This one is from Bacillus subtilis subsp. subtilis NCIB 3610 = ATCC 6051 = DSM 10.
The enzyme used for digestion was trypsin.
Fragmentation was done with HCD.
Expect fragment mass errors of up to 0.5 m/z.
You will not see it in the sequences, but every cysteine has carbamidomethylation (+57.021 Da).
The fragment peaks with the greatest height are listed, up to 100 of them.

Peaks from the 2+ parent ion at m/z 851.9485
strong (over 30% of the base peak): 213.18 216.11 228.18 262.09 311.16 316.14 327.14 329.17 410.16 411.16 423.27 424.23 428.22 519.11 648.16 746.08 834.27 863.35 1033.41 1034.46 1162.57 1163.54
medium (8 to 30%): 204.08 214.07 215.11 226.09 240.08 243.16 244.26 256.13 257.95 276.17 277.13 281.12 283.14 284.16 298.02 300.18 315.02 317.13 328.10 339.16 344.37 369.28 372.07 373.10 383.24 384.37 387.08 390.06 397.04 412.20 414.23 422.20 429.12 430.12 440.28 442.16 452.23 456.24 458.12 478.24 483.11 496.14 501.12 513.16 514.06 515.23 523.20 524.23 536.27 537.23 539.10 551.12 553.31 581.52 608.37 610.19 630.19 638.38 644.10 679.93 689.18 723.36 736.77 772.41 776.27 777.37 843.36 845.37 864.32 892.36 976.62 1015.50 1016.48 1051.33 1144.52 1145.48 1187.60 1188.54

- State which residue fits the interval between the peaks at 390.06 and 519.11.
  The residue mass of glutamate (E) is 129.04, which matches the gap of 129.05.

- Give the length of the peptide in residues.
  Peptide length = 15 residues.

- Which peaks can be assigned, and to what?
  262.09 is y2 +DK, 390.06 is y3 +Q, 519.11 is y4 +E, 648.16 is y5 +E, 776.27 is y6 +K, 863.35 is y7 +S, 976.62 is y8 +L, 1033.41 is y9 +G, 1162.57 is y10 +E, 638.38 is y11²⁺ +L, 746.08 is y13²⁺ +NT, 213.18 is b2 +VL, 327.14 is b3 +N, 428.22 is b4 +T, 373.10 is y3-NH3, 410.16 is b4-H2O, 523.20 is b5-H2O, 429.12 is b4 M+1, 777.37 is y6 M+1, 864.32 is y7 M+1, 1034.46 is y9 M+1, 1163.54 is y10 M+1

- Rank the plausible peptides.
  VLNTLEGLSKEEQDK [99%]